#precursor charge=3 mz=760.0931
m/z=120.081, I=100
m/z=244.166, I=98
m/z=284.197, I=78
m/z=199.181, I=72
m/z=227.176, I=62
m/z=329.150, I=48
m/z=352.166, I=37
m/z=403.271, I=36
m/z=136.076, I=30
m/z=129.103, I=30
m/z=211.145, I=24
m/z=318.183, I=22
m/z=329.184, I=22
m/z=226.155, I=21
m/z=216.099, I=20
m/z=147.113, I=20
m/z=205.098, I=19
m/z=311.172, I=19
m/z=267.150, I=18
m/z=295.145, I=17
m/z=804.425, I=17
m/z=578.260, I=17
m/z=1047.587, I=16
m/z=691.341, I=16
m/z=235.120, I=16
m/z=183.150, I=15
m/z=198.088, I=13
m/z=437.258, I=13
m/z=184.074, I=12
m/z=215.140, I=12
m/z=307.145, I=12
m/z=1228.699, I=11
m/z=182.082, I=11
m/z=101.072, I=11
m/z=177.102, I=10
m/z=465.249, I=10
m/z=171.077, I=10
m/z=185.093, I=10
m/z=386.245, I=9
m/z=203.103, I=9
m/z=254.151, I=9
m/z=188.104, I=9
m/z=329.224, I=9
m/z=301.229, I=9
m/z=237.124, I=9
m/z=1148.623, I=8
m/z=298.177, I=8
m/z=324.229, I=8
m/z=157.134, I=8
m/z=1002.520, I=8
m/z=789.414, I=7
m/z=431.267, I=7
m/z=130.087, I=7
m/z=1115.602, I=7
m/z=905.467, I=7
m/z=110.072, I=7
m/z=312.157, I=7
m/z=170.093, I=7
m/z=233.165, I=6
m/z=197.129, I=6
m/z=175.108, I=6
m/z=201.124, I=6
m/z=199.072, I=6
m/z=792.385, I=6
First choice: QSLLTTYPLLTPHIDDIIPK
Probability: 90%
Formula: C106H172N24O31
Explained intensity: 32%
Bond coverage: 6 of 19
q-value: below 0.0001
Species: Neurospora crassa
Precursor neutral mass: 2277.257 Da
Order not fixed by the main ion series: Q1-S2, L4-L10, P12-I18
Ion assignments: 101.072 = a1, 110.072 = immonium H, 129.103 = y1-H2O, 130.087 = y1-NH3, 136.076 = immonium Y, 147.113 = y1, 188.104 = a2, 198.088 = b2-H2O, 199.072 = b2-NH3, 216.099 = b2, 226.155 = y2-H2O, 244.166 = y2, 311.172 = b3-H2O, 312.157 = b3-NH3, 324.229 = int. PLL, 329.184 = b3, 578.260 = int. PHIDD, 691.341 = int. PHIDDI, 789.414 = b7-H2O, 1047.587 = y9, 1148.623 = y10

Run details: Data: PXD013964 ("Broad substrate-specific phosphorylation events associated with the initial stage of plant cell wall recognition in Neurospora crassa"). The sample originates from Neurospora crassa. Sample conditions: strain: FGSC 2489; genotype: wild type; medium: Vogel's salts, pre-grown on 2% sucrose; treatment: D-xylose; dose: 2 mM; time: 2 minute. Proteolytic enzyme: trypsin. The experiment used Q Exactive as its mass spectrometer.